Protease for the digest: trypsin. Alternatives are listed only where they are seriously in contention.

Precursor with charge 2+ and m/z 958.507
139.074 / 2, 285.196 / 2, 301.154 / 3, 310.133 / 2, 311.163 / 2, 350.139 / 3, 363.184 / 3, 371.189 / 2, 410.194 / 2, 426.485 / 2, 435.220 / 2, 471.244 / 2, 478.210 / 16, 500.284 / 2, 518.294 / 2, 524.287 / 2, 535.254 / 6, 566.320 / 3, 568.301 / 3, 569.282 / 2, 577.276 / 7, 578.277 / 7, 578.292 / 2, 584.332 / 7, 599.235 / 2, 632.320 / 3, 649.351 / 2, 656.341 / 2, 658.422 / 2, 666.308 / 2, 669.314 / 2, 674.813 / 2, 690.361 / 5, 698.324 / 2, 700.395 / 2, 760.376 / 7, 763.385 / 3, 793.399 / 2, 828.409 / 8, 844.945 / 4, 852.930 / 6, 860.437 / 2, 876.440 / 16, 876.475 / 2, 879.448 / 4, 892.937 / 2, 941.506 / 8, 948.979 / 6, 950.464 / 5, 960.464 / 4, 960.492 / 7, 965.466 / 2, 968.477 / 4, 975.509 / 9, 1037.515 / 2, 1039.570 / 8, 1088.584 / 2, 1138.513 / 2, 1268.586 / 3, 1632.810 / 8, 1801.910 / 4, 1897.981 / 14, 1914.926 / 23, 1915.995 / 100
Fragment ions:
m/z 363.184: y3 +ESK
m/z 478.210: y4 +D
m/z 577.276: y5 +V
m/z 690.361: y6 +I
m/z 876.440: y7 +W
m/z 975.509: y8 +V
m/z 1088.584: y9 +I
m/z 1632.810: y14
m/z 828.409: b8
m/z 941.506: b9 +I
m/z 568.301: b6-H2O
m/z 569.282: b6-NH3
m/z 1915.995: precursor
Top hit: IVATNSNQIVWIVDESK - 0.99
Modified residues: none
Calculated mass: 1915.0051 Da
Backbone bonds with an ion: 8 of 16
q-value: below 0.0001
Order not shown by the fragments: I1-A3, T4-Q8, E15-K17